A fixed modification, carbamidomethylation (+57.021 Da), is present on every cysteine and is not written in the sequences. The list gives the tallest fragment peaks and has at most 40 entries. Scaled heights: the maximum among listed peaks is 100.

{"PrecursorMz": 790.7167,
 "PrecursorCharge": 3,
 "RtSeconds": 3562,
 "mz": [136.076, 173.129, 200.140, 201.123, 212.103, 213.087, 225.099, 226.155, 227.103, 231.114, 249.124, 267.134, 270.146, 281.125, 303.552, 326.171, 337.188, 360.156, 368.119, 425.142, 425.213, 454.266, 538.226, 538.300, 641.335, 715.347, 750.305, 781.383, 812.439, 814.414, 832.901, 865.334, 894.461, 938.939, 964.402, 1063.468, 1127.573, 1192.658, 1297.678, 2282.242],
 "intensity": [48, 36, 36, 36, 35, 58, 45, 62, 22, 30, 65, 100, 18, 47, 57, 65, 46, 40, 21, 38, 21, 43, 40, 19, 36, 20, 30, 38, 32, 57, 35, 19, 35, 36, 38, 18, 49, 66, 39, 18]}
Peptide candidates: {"KPEVTCVVVDLGHDDPDVQFT": "high"}
Elemental formula: C103H160N26O36S | Calculated monoisotopic mass: 2369.1209 Da | Mass error: +3.1 ppm | Share of listed intensity explained: 42% | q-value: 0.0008 | Protein match: Immunoglobulin heavy constant mu (IGHM, H9GZQ9) | Protein positions: 263-283 | Protein's organism: Equus caballus | Precursor neutral mass: 2369.128 Da
Fragment matches: y2 267.134, b2 226.155, b4 454.266, b6 715.347, b7 814.414, b10 1127.573, b12 1297.678, b15++ 832.901, b17++ 938.939, y2-H2O 249.124, b3-H2O 337.188, int PEV 326.171, int HDD 368.119, int GHDD 425.142

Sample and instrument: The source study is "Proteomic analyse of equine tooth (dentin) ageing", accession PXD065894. Species: Equus caballus. Conditions of this sample: material: dentin. Digest: trypsin. Which instrument? Q Exactive HF.